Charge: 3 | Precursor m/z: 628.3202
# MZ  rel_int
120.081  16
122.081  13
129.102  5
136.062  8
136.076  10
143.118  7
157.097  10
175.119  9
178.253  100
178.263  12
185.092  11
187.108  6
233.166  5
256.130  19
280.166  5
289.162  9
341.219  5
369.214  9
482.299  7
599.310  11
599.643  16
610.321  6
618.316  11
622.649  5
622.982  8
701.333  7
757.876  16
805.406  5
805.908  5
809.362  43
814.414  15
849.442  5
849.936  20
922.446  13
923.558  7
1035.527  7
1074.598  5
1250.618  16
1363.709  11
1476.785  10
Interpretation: unidentified
Observed mass: 1881.939 Da

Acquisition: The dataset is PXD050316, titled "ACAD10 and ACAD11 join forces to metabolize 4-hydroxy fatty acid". Sample: Homo sapiens. The sample: material: cell lysate affinity pull-down; extract: anti-HA pull-down. Digestion enzyme: trypsin. Fragmentation by HCD; spectra measured on Orbitrap Fusion Lumos.